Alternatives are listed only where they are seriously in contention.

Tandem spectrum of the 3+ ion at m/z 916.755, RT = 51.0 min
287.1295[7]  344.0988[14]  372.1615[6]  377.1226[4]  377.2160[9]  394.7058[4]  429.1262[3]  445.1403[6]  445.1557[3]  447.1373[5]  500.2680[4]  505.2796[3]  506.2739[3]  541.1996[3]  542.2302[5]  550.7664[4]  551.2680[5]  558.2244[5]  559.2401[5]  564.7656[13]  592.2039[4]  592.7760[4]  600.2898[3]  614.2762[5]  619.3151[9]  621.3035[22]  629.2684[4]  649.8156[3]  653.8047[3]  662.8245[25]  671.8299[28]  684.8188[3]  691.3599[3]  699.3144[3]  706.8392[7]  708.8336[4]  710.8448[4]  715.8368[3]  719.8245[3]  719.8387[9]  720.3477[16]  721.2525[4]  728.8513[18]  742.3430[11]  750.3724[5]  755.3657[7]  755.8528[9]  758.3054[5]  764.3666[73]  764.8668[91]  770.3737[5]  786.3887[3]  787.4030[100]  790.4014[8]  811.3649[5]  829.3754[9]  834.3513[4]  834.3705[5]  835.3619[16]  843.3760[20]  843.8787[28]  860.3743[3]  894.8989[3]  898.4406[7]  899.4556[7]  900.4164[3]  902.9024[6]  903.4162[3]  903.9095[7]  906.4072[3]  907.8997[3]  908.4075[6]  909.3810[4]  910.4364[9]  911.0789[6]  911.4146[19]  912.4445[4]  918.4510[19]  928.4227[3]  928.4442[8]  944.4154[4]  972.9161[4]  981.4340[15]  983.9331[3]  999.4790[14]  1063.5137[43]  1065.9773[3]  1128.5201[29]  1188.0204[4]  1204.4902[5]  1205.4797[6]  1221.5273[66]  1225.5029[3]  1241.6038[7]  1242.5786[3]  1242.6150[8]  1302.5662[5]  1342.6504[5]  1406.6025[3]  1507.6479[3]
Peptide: AYHEQLSVAEITNAC[+57.0215]FE[-18.0106]PANQM[+15.9949]VK (very low, 25%); AYHEQLSVAEITNAC[+57.0215]FE[-18.0106]P[+15.9949]ANQMVK (very low, 5%); another sequence or form (moderate, 70%)
The peaks do not settle the modification site.
Observed mass: 2747.243 Da
Fragment assignments (top candidate): int(TNA) at 287.13, b3 at 372.16, int(YHEQ) at 558.22, b10++ at 564.77, b11++ at 621.30, b5 at 629.27, b12-H2O++ at 662.82, b12++ at 671.83, b13-H2O++ at 719.84, b13++ at 728.85, b6 at 742.34, b14-H2O++ at 755.37, b14-NH3++ at 755.85, b14++ at 764.37, b14++ isotope at 764.87, b7-H2O at 811.36, b7 at 829.38, b8-H2O at 910.44, p-NH3+++ at 911.08, b8-NH3 at 911.41, b8 at 928.44, b9 at 999.48, b10 at 1128.52, y10-NH3 at 1204.49, y10 at 1221.53, b11 at 1241.60, b11 isotope at 1242.62, b12 at 1342.65, y12 at 1406.60, y13 at 1507.65

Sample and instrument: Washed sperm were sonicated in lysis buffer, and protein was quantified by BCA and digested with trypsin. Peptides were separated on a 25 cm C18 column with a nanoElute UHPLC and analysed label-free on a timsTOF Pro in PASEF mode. The protease here was trypsin. Instrument for these spectra: timsTOF Pro.